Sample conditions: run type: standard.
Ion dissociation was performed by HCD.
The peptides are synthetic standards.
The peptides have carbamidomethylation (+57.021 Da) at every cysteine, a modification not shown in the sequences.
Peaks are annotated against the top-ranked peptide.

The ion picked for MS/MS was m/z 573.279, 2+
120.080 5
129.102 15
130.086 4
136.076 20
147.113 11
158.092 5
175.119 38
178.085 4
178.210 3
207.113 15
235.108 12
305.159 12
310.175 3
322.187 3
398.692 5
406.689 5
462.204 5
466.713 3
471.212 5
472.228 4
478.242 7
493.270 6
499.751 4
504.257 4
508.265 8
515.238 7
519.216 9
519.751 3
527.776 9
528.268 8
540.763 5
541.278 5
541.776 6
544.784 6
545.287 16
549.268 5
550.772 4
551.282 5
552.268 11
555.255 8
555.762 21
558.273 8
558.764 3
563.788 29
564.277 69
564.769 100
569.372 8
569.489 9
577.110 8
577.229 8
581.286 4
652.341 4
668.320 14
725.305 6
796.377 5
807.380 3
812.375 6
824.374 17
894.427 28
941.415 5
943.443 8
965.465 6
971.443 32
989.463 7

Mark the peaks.
y1+ at 175.119, y2+ at 322.187, y4+ at 581.286, y5+ at 668.320, b2+ at 235.108, b4+ at 478.242, b6+ at 725.305, b7+ at 824.374, b8+ at 971.443, y1-NH3+ at 158.092, y2-NH3+ at 305.159, y7-NH3+ at 894.427, y8-NH3+ at 965.465, a2+ at 207.113, a7+ at 796.377, a8+ at 943.443, prec-H2O++ at 564.277, prec-NH3++ at 564.769, immonium F at 120.080, immonium Y at 136.076

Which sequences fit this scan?
YASRSCVFR
Estimated probability: 0.99
Other contenders: n/a

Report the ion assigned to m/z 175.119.
The annotation at m/z 175.119 is y1+, which stands for the last residue (R), charge 1+.

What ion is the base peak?
m/z 564.769 corresponds to prec-NH3++, i.e. the whole peptide after loss of ammonia.